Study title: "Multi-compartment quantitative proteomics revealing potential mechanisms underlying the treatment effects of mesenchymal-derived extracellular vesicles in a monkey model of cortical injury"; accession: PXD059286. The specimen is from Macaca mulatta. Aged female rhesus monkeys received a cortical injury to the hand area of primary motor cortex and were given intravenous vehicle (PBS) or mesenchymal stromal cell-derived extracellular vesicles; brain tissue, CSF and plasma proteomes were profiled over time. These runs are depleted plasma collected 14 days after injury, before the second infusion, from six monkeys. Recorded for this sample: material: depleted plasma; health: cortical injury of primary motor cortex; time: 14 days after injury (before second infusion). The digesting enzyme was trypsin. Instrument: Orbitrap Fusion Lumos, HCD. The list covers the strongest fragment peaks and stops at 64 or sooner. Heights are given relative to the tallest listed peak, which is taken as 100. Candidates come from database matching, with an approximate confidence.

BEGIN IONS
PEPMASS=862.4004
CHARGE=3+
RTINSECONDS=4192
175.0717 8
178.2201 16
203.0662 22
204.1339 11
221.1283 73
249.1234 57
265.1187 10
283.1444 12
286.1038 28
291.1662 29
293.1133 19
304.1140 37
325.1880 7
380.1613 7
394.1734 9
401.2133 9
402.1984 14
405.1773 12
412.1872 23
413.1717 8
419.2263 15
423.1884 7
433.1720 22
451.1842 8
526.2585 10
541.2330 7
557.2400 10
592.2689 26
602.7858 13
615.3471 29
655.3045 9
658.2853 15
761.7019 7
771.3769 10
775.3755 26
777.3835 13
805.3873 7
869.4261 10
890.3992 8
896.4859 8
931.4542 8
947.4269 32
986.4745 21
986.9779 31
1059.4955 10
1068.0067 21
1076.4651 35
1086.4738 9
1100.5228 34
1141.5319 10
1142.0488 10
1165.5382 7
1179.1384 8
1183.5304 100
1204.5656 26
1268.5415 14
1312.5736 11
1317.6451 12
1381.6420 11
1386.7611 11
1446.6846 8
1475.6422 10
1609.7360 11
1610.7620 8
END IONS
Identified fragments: 204.13 -> y2, 291.17 -> y3, 419.23 -> y4, 615.35 -> y6, 775.38 -> y7, 890.40 -> y8, 947.43 -> y9, 1076.47 -> y10, 1204.57 -> y11, 602.79 -> y11(2+), 1317.65 -> y12, 1446.68 -> y13, 1609.74 -> y14, 805.39 -> y14(2+), 869.43 -> y15(2+), 986.47 -> y17(2+), 1068.01 -> y18(2+), 1141.53 -> y19(2+), 203.07 -> b2, 304.11 -> b3, 451.18 -> b4, 1268.54 -> b10, 1381.64 -> b11, 401.21 -> y4-H2O, 402.20 -> y4-NH3, 1059.50 -> y18-NH3(2+), 286.10 -> b3-H2O, 433.17 -> b4-H2O, 175.07 -> a2, 423.19 -> a4, 221.13 -> internal TF-CO, 249.12 -> internal TF, 265.12 -> internal YE-CO, 293.11 -> internal YE, 325.19 -> internal PVQ, 394.17 -> internal TFY-H2O, 412.19 -> internal TFY, 986.98 -> y17(2+) M+1
Putative peptide: SDTFYSFKYEIKEGDC(cam)PVQSGK (99%)
Theoretical neutral mass: 2584.1792 Da
Share of listed intensity explained: 66%
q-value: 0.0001
Neutral mass: 2584.179 Da
Residues the ladder does not order: S1-D2, S6-F7, P17-V18, G21-K22